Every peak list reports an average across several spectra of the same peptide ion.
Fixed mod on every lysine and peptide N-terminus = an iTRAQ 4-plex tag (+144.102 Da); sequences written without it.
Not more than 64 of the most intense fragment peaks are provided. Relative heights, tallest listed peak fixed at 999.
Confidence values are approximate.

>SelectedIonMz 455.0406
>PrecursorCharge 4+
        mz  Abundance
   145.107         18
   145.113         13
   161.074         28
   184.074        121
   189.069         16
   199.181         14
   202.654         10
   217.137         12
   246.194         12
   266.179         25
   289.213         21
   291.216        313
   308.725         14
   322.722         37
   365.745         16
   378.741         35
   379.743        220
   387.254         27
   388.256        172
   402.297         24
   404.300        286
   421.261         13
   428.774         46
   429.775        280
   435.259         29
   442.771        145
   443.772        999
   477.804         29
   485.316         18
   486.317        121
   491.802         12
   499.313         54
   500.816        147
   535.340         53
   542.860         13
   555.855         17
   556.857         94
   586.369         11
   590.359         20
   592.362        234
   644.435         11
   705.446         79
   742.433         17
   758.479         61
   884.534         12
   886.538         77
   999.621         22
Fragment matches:
y1 +K 291.216
y2 +L 404.300
y2^2+ 202.654
y3 +M 535.340
y4 +G 592.362
y5 +I 705.446
b2^2+ +NK 266.179
b3 +L 644.435
b3^2+ 322.722
b4 +N 758.479
b4^2+ 379.743
b5 +Q 886.538
b5^2+ 443.772
b6 +I 999.621
b7^2+ +L 556.857
b5-NH3^2+ 435.259
b6-NH3^2+ 491.802
int(GM-CO) 161.074
int(GM) 189.069
intact tag 145.107
Hits:
#1 NKLNQILIGMLK - secure, 99%
Modified residues: only the fixed ones; Monoisotopic mass: 1816.1334 Da; Share of listed intensity explained: 65%

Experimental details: Origin (species): Plasmodium falciparum. The technique used to fragment the peptides was HCD.